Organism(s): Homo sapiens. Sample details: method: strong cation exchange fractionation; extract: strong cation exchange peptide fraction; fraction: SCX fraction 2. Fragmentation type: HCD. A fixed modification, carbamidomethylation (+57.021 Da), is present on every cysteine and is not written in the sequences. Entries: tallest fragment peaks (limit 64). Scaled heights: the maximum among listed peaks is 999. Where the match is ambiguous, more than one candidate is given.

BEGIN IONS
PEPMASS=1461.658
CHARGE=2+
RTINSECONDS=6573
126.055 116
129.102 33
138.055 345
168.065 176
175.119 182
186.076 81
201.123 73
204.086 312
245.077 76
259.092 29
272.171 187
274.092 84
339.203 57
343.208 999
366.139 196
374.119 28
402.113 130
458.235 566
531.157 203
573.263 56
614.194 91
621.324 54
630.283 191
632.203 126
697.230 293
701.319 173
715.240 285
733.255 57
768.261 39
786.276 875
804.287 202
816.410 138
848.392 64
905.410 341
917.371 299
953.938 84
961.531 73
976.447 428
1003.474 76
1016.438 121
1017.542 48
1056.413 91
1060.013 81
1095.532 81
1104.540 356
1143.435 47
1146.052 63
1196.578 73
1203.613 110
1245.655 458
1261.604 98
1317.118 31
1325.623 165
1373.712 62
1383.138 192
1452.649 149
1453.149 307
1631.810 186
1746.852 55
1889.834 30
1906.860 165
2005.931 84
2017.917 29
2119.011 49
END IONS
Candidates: {"[Acetyl]-DDEETTALVCDNGSGLVKAGFAGDDAPR": "firm"}
PTMs: acetylation on the N-terminus
Calculated mass: 2921.2985 Da
Intensity explained: 75%
From protein: Actin, alpha cardiac muscle 1 (ACTC1, P68032)
Measured neutral mass: 2921.301 Da
Peak assignments: y1 175.12; a2 245.08; EE internal 259.09; y2 272.17; y3 343.21; a3 374.12; b3 402.11; y4 458.24; b4 531.16; y5 573.26; b5-H2O 614.19; y6 630.28; b5 632.20; y7 701.32; b6-H2O 715.24; b6 733.26; b7-H2O 786.28; b7 804.29; y17 2+ 816.41; y8 848.39; y9 905.41; b8 917.37; y19 2+ 953.94; y10 976.45; y20 2+ 1003.47; b9 1016.44; y21 2+ 1060.01; y22 2+ 1095.53; y11 1104.54; y23 2+ 1146.05; y24 2+ 1196.58; y12 1203.61; y26-NH3 2+ 1317.12; y26 2+ 1325.62; y14 1373.71; y27 2+ 1383.14; parent-H2O 2+ 1452.65; parent-NH3 2+ 1453.15; y17 1631.81; y18 1746.85; y19-NH3 1889.83; y19 1906.86; y20 2005.93; y21 2119.01